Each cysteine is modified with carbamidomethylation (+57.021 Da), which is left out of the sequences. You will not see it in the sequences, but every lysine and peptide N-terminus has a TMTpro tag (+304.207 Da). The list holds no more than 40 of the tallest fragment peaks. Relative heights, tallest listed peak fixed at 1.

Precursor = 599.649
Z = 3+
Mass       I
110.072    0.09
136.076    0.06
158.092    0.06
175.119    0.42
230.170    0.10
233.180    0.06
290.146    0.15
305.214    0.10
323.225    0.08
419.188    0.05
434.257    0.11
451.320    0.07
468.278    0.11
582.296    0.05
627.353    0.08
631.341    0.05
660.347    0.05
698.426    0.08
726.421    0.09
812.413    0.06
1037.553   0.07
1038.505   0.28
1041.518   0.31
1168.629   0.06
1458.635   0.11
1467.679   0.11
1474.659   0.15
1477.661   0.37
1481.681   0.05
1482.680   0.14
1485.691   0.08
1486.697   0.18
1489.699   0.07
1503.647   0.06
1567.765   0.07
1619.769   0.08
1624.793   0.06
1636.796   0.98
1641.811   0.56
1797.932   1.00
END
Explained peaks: y_1 = 175.119, y_2 = 290.146, y_3 = 419.188, y_6 = 1037.553, b_1 = 468.278, b_2 = 631.341, y_1-NH3 = 158.092, imm. Y = 136.076, tag ion = 305.214
Likeliest peptide: YYEGKEEDR, 90%
Modified residues: only the fixed ones
Elemental formula: C67[13C]14H123N15[15N]4O26
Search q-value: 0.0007
Source protein: Cytochrome c oxidase assembly factor 5 (LOC103059659, A0A9F2NIR8)
Taxon: Python bivittatus
Residues whose order the peaks leave open: G4-E6

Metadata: The biological material was derived from Python bivittatus. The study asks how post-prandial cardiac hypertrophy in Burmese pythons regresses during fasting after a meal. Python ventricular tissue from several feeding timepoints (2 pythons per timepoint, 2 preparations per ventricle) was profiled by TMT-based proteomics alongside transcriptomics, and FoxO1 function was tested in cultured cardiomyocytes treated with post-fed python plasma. Recorded for this sample: material: heart ventricle tissue; mixed: pooled feeding timepoints (TMT multiplex). The peptides result from digestion with trypsin. For these measurements the instrument was Q Exactive HF-X. Charge deconvolution was applied to those fragments whose charge was readable.